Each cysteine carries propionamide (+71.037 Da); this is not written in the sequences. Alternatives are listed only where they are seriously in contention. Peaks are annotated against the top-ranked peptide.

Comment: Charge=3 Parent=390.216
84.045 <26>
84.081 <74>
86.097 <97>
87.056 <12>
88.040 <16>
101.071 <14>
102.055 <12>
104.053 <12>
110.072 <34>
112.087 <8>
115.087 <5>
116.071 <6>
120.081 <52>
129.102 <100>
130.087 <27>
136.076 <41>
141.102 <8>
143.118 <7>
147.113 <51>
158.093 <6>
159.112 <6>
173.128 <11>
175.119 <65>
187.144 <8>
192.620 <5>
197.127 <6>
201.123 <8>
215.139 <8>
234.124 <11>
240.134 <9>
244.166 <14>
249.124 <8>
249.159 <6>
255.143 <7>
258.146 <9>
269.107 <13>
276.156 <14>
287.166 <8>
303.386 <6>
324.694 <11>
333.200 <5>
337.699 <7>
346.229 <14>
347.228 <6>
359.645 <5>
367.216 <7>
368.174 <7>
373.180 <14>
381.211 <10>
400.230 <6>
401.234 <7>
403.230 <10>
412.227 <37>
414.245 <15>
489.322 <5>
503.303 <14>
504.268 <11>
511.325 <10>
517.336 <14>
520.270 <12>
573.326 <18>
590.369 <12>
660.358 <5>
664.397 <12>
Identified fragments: 147.11 is y1 +K | 347.23 is y3 +SI | 573.33 is y5 +PE | 287.17 is y5²⁺ | 660.36 is y6 +S | 412.23 is b4 | 255.14 is b5²⁺ +P | 129.10 is y1-H2O | 130.09 is y1-NH3 | 84.05 is Imm-E-H2O | 84.08 is Imm-K-NH3 | 86.10 is Imm-L/I | 102.06 is Imm-E | 112.09 is Imm-R-NH3
Sequences that fit:
1) SRPAPSPESIK, secure, 99%
Modifications: none | Formula: C50H85N15O17 | Calculated mass: 1167.6248 Da | Matched intensity: 43% | Protein: ATP-dependent RNA helicase DDX54 (DDX54, Q8TDD1) | Position in protein: 522-532 | Order taken from the database: S1-A4, P7-E8, S9-I10

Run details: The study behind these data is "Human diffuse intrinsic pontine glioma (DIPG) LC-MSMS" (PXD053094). Biological source: Homo sapiens. Recorded for this sample: material: anti-Flag immunoprecipitate from whole-cell lysate; extract: Flag affinity pull-down, SDS-PAGE gel bands. Proteolytic enzyme: trypsin. MS2 spectra: HCD, acquired on Q Exactive HF.